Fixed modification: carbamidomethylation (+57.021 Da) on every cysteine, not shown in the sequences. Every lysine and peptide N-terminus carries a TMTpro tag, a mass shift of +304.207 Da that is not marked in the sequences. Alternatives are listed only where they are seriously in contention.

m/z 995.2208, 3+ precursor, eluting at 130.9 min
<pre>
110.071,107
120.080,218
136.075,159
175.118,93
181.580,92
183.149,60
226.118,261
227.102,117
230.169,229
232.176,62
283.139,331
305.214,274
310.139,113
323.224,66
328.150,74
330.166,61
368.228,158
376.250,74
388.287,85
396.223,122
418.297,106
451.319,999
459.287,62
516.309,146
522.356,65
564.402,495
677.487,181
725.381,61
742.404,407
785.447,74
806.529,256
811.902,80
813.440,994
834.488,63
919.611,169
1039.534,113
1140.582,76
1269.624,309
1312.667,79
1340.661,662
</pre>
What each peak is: 226.118 is internal-PQ, 227.102 is internal-PE, 283.139 is internal-PQG, 305.214 is whole tag, 310.139 is internal-PET-H2O, 328.150 is internal-PET, 330.166 is internal-ISE, 396.223 is internal-PQGI, 451.319 is y1, 459.287 is b2, 516.309 is b3, 564.402 is y2, 677.487 is y3, 742.404 is b5, 785.447 is a6, 806.529 is y4, 813.440 is b6, 919.611 is y5, 1039.534 is b8, 1140.582 is b9, 1269.624 is b10, 1312.667 is a11, 1340.661 is b11
Top hit: PGGPEAPETEAPQGISELIELLK (confident, 99%)
PTMs: only the fixed ones; Formula: C121[13C]14H221N27[15N]4O43; Calculated monoisotopic mass: 2982.6411 Da; Backbone bonds with an ion: 13 of 22; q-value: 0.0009; Organism: Mus musculus; Observed mass: 2982.641 Da

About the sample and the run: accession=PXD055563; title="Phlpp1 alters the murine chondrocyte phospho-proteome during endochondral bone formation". Sample origin: Mus musculus. Cleaved with trypsin. Data acquired on Orbitrap Fusion Lumos.